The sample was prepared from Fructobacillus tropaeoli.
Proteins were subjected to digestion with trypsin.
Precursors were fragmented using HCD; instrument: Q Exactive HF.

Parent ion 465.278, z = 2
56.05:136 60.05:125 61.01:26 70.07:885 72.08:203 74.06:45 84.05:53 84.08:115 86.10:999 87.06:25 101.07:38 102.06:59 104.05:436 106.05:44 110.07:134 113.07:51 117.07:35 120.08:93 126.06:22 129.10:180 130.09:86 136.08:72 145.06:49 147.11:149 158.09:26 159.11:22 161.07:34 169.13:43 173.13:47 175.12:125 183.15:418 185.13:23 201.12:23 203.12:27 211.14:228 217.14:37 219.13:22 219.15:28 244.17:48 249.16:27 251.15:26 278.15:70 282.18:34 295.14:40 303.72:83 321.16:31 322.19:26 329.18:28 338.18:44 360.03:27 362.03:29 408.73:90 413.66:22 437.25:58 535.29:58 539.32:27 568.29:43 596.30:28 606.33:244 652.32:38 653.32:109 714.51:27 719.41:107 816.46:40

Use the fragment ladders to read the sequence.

Precursor neutral mass is 928.541 Da (m/z 465.278, charge state 2+).

y ladder (C-terminus first), start = water + proton (19.018):
y1 147.11: +128.09 = K
y2 278.15: +131.04 = M
y ion 535.29: +257.14 = tentatively E + K, or R + T, order unknown
y ion 606.33: +71.04 = A
y ion 719.41: +113.08 = L/I
y ion 816.46: +97.05 = P
Interval from the last y ion to the full peptide (MH+): 113.09 = L/I

With a proton (1.007) as the starting point, the b ladder from the N-terminus reads:
b2 211.14: +210.13 = tentatively L/I + P, order unknown
b ion 539.32: +328.18 = an unassigned stretch
Last b ion to MH+ minus water: 372.22 = an unassigned stretch

Given the precursor mass, the b ion at 539.32 and the y ion at 535.29 break bonds that are 144.05 apart: tentatively G + S, order unknown
Given the precursor mass, the b ion at 539.32 and the y ion at 278.15 break bonds that are 113.09 apart: L/I

From these steps alone: LPLA(144.05 Da)LMK. Mass does not tell L from I, so L stands for either.

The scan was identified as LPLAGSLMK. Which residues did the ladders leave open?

144.05 Da is GS, whose residues add up to 144.053.
Peptide mass: 928.542 Da (calculated).

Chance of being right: 99%
Fragment matches:
S immonium 60.05
P immonium 70.07
K-NH3 immonium 84.08
L/I immonium 86.10
M immonium 104.05
int(GS-CO) 117.07
y_1-H2O 129.10
y_1-NH3 130.09
int(GS) 145.06
y_1 147.11
int(SL-CO) 173.13
a_2 183.15
int(LA) 185.13
int(SL) 201.12
b_2 211.14
y_2 278.15
int(PLA) 282.18
int(LAGS) 329.18
y_8²⁺ 408.73
y_5 535.29
b_6 539.32
y_6 606.33
y_7 719.41
y_8 816.46